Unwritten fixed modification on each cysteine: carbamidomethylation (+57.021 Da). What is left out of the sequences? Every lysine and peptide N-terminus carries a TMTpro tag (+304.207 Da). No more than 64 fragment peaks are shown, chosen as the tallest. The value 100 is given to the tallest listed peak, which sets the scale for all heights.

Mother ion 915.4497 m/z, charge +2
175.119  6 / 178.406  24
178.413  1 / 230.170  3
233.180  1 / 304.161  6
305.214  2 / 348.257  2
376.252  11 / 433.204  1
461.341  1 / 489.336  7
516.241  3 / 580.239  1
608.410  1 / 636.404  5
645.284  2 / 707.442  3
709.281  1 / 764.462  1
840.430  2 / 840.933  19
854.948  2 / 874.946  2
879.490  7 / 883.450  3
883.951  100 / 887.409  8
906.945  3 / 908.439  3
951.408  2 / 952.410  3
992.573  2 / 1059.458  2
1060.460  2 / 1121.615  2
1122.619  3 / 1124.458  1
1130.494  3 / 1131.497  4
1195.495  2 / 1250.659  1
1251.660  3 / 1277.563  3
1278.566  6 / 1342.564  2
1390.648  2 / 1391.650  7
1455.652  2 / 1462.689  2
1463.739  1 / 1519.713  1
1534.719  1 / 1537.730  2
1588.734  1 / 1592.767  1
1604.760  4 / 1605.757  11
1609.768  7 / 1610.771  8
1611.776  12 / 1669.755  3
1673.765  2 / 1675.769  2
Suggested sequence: ALFAGDIEEM[Oxidation]EER (0.99)
Formula: C72[13C]7H125N17[15N]2O28S
Calculated monoisotopic mass: 1828.8838 Da
Bonds covered: 12 of 12
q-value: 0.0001
Source protein: Zinc phosphodiesterase ELAC protein 2 (ELAC2, Q9BQ52)
Peak assignments:
175.119  6 = y(1) / 178.406  24 = ?
178.413  1 = ? / 230.170  3 = ?
233.180  1 = ? / 304.161  6 = y(2)
305.214  2 = intact tag / 348.257  2 = a(1)
376.252  11 = b(1) / 433.204  1 = y(3)
461.341  1 = a(2) / 489.336  7 = b(2)
516.241  3 = y(4)-64 / 580.239  1 = y(4)
608.410  1 = a(3) / 636.404  5 = b(3)
645.284  2 = y(5)-64 / 707.442  3 = b(4)
709.281  1 = y(5) / 764.462  1 = b(5)
840.430  2 = ? / 840.933  19 = ?
854.948  2 = ? / 874.946  2 = ?
879.490  7 = b(6) / 883.450  3 = p-64(2+)
883.951  100 = ? / 887.409  8 = y(7)-64
906.945  3 = ? / 908.439  3 = ?
951.408  2 = y(7) / 952.410  3 = ?
992.573  2 = b(7) / 1059.458  2 = y(9)-64
1060.460  2 = y(9)-64 13C / 1121.615  2 = b(8)
1122.619  3 = b(8) 13C / 1124.458  1 = ?
1130.494  3 = y(10)-64 / 1131.497  4 = ?
1195.495  2 = ? / 1250.659  1 = b(9)
1251.660  3 = ? / 1277.563  3 = y(11)-64
1278.566  6 = ? / 1342.564  2 = ?
1390.648  2 = y(12)-64 / 1391.650  7 = ?
1455.652  2 = ? / 1462.689  2 = ?
1463.739  1 = ? / 1519.713  1 = ?
1534.719  1 = ? / 1537.730  2 = ?
1588.734  1 = ? / 1592.767  1 = ?
1604.760  4 = ? / 1605.757  11 = ?
1609.768  7 = ? / 1610.771  8 = ?
1611.776  12 = ? / 1669.755  3 = ?
1673.765  2 = ? / 1675.769  2 = ?

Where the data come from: Derived from Homo sapiens. Protease for the digest: trypsin. The instrument in this experiment was Orbitrap Fusion Lumos; ions were fragmented by HCD.